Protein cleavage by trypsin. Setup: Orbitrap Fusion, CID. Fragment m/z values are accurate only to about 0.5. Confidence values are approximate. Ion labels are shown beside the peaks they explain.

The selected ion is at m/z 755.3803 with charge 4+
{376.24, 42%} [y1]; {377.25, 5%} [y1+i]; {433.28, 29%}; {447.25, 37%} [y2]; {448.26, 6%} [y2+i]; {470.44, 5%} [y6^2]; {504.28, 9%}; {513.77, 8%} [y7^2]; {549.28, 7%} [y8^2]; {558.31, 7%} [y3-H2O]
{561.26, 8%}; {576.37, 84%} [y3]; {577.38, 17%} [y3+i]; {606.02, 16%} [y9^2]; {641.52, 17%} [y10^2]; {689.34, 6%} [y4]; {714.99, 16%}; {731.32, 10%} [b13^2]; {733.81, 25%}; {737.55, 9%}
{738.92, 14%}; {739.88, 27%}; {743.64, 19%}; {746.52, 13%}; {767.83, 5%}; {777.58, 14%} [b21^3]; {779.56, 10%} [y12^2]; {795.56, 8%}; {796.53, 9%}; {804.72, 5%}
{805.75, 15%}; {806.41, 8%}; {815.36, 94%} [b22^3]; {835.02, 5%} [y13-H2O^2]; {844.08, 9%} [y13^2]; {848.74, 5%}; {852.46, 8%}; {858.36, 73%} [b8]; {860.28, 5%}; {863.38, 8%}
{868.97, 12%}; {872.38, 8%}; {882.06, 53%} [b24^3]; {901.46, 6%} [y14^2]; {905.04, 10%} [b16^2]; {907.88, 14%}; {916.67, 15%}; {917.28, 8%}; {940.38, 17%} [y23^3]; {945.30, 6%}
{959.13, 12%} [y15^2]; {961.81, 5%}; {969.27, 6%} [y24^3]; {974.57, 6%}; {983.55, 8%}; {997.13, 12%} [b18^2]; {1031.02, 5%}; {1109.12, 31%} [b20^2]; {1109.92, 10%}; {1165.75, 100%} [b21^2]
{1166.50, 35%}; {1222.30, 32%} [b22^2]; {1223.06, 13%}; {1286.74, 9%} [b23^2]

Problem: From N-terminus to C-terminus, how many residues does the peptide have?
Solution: Its length is 25 residues.

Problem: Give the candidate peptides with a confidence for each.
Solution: LSDVDRDGMLDDEEFALASHLIEAK[+229.1629]
Conf.: near certain

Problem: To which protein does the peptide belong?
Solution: EH domain-containing protein 2 (EHD2, Q9NZN4), residues 492 to 516.

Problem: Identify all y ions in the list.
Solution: y1, y2, y3, y4, y6, y7, y8, y9, y10, y12, y13, y14, y15, y23 and y24.

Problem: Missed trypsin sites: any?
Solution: The sequence shows 1: after R6.

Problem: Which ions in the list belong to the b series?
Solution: b8, b13, b16, b18, b20, b21, b22, b23 and b24.